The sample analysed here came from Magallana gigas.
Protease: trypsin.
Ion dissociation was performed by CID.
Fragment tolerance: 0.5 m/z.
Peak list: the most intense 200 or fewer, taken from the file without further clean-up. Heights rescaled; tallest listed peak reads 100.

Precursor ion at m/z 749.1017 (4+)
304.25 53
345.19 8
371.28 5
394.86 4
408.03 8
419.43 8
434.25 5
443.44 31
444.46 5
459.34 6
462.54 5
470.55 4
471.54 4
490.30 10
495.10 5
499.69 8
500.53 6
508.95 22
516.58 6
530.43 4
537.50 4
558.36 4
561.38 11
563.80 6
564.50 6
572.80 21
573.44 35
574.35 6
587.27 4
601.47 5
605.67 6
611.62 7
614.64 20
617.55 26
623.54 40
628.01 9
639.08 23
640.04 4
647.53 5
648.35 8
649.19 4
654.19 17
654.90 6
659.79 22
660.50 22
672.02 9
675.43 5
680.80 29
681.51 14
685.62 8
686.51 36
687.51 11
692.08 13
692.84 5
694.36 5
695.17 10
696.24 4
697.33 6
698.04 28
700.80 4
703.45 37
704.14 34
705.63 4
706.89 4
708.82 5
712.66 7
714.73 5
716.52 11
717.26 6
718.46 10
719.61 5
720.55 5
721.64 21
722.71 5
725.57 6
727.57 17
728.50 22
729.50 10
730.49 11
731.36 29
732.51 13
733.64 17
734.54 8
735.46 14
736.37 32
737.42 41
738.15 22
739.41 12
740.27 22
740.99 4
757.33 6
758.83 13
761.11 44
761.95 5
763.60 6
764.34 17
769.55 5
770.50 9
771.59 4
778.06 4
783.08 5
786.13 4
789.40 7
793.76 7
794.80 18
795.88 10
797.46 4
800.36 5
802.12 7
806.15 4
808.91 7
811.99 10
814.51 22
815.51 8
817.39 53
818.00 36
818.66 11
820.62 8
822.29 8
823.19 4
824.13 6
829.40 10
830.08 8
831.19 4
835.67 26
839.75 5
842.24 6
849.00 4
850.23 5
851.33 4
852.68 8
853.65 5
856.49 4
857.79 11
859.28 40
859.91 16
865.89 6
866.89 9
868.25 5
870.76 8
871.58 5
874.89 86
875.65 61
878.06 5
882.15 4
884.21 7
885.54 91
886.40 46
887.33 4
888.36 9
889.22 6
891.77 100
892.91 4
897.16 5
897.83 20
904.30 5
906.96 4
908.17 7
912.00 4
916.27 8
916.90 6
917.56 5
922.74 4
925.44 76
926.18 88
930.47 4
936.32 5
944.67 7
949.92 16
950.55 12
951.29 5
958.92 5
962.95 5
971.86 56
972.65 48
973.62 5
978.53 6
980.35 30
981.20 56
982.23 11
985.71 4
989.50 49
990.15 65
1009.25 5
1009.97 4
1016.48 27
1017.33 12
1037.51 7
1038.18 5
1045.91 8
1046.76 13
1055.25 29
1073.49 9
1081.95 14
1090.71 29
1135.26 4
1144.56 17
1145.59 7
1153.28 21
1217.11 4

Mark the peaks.
y2 = 304.25, b3 = 371.28, b8++ = 443.44, y4 = 490.30, b9++ = 508.95, y5 = 561.38, b11++ = 623.54, y11++ = 639.08, b6 = 686.51, b6 isotope = 687.51, b13++ = 737.42, y13++ = 761.11, y7-H2O or y20+++ = 770.50, b7 = 814.51, b7 isotope = 815.51, y14++ = 817.39, b23+++ or b15++ = 859.28, y15++ = 874.89, b8 = 885.54, b8 isotope = 886.40, y8 = 917.56, y17++ = 989.50, b9 = 1016.48, b9 isotope = 1017.33, y18++ = 1055.25, y19++ = 1090.71, b10 = 1144.56, b20++ = 1153.28

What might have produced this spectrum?
KLESDIQAMQTDLDEMNNEVKAADER [very strong]

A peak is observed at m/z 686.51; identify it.
Peak at m/z 686.51, assigned b6: the first 6 residues (KLESDI), charge 1+.

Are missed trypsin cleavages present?
n = 2; after K1 and K21.

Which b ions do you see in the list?
b3, b6, b7, b8, b9, b10, b11, b13 and b20.